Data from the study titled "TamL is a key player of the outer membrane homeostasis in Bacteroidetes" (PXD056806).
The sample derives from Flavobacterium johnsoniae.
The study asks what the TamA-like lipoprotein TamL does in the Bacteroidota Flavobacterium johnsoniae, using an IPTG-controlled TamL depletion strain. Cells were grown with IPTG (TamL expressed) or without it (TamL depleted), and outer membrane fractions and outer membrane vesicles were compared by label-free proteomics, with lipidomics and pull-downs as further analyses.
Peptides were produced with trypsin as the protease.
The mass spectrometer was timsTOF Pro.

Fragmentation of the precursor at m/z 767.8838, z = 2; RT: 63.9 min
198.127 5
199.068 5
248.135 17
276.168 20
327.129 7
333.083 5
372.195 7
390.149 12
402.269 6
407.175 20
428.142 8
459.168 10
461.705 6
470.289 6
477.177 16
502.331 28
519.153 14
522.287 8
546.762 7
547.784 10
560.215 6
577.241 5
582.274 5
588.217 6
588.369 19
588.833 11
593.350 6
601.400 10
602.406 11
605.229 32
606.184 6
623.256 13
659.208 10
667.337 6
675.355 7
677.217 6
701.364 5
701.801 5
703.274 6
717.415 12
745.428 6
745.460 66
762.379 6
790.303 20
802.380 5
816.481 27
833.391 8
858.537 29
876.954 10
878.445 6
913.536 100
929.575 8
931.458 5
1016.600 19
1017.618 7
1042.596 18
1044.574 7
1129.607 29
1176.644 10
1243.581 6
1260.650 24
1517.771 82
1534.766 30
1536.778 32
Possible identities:
1. DANGC[Carbamidomethyl]SAIGSVLITR selected as M+1: fairly confident
PTMs: carbamidomethylation on C5; Molecular formula: C62H108N20O23S; Share of listed intensity explained: 24%; Bond coverage: 8 of 14; Order not fixed by the main ion series: D1-G4, G9-S10, T14-R15
Fragment assignments:
198.127 5 ?
199.068 5 ?
248.135 17 ?
276.168 20 y2
327.129 7 ?
333.083 5 ?
372.195 7 ?
390.149 12 ?
402.269 6 ?
407.175 20 ?
428.142 8 ?
459.168 10 ?
461.705 6 ?
470.289 6 ?
477.177 16 ?
502.331 28 y4
519.153 14 ?
522.287 8 ?
546.762 7 ?
547.784 10 ?
560.215 6 ?
577.241 5 ?
582.274 5 ?
588.217 6 ?
588.369 19 ?
588.833 11 y11++
593.350 6 ?
601.400 10 y5
602.406 11 y5 isotope
605.229 32 ?
606.184 6 ?
623.256 13 ?
659.208 10 b7-NH3
667.337 6 ?
675.355 7 ?
677.217 6 ?
701.364 5 y14-NH3++
701.801 5 ?
703.274 6 ?
717.415 12 ?
745.428 6 ?
745.460 66 y7
762.379 6 ?
790.303 20 ?
802.380 5 ?
816.481 27 ?
833.391 8 ?
858.537 29 y8
876.954 10 ?
878.445 6 ?
913.536 100 ?
929.575 8 y9
931.458 5 ?
1016.600 19 y10
1017.618 7 ?
1042.596 18 ?
1044.574 7 ?
1129.607 29 ?
1176.644 10 y11
1243.581 6 ?
1260.650 24 ?
1517.771 82 ?
1534.766 30 ?
1536.778 32 ?